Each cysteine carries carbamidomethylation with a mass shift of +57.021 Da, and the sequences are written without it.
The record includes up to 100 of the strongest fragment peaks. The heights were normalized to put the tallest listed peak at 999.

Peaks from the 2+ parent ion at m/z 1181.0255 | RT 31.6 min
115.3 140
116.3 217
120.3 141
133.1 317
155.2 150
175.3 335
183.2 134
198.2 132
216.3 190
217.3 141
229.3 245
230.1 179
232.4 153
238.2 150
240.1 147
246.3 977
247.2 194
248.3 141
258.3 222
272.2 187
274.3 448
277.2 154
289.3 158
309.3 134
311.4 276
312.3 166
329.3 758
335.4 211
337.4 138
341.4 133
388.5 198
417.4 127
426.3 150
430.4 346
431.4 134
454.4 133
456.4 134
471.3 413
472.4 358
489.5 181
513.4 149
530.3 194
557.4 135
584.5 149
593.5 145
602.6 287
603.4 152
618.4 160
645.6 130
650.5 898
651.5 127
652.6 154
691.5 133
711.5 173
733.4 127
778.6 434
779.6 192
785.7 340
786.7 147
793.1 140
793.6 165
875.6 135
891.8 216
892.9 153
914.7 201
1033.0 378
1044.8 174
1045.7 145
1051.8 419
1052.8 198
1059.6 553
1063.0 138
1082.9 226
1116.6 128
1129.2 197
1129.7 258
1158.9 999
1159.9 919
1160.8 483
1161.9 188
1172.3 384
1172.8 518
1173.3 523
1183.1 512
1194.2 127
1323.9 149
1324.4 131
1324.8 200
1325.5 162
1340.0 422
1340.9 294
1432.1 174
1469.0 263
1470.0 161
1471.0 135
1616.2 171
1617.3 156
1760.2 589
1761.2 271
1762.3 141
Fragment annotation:
ion	m/z
y(1)	175.3
y(2)	272.2
y(3)	329.3
y(4)	430.4
y(5)	593.5
y(6)	650.5
y(7)	778.6
y(8)	891.8
y(9)	1051.8
y(11)	1340.0
y(12)	1469.0
y(15)	1760.2
y(18)²⁺	1044.8
b(2)	274.3
b(3)	388.5
b(4)	489.5
b(5)	602.6
y(3)-H2O	311.4
b(4)-H2O	471.3
b(5)-H2O	584.5
b(8)-H2O	875.6
a(1)	133.1
a(2)	246.3
parent-H2O²⁺	1172.3
immonium F	120.3
y(4) 13C	431.4
y(6) 13C	651.5
y(7) 13C	779.6
y(8) 13C	892.9
y(9) 13C	1052.8
y(11) 13C	1340.9
y(12) 13C	1470.0
y(15) 13C	1761.2
Top candidate: CINTLGSFECQCLQGYTGPR
Match probability: 50%
Not ruled out: CLNTLGSFECQCLQGYTGPR (50%)
These differ only by I and L, which have the same mass.

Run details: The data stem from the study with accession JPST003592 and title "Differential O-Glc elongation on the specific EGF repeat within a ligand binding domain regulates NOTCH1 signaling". The study covers Homo sapiens and Mus musculus. Enzymatic digestion was performed using trypsin. Spectra were acquired by HCD fragmentation; the instrument was Orbitrap Fusion. Low-resolution MS/MS; allow 0.5 m/z on fragment masses.